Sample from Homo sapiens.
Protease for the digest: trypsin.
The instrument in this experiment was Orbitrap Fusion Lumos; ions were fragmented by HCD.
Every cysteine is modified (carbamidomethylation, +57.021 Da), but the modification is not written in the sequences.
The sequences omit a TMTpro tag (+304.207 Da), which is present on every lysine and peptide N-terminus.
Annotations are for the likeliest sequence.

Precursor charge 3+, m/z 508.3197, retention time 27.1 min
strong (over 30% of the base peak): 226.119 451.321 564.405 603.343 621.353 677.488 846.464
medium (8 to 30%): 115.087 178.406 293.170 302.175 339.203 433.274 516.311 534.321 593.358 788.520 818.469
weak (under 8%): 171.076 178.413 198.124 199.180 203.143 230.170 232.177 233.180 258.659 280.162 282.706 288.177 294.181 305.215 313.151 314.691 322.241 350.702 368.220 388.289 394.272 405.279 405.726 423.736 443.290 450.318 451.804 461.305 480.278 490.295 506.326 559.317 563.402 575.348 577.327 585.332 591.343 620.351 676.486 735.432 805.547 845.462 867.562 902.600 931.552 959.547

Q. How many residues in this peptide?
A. The peptide is 8 residues long.

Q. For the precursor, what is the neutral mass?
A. (m/z − 1.00728) × 3 = 1521.937 Da.

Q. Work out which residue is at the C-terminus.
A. Lysine, symbol K.

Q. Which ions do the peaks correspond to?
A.
451.32 y1
564.41 y2
282.71 y2++
677.49 y3
805.55 y4
902.60 y5
451.80 y5++
433.27 b1
534.32 b2
621.35 b3
846.46 b5
959.55 b6
788.52 y4-NH3
443.29 y5-NH3++
516.31 b2-H2O
603.34 b3-H2O
405.28 a1
506.33 a2
593.36 a3
818.47 a5
931.55 a6
198.12 int(PQ-CO)
226.12 int(PQ)
313.15 int(SPQ)
339.20 int(PQL)
305.22 tag ion

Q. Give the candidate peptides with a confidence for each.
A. QTSPQLLK
Certainty: 99%

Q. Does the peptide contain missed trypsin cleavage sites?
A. No.

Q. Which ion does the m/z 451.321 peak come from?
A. The identity of the m/z 451.321 peak is y1: the last residue (K), charge 1+.

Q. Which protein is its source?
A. Probable E3 ubiquitin-protein ligase HERC4 (HERC4, Q5GLZ8), residues 178 to 185.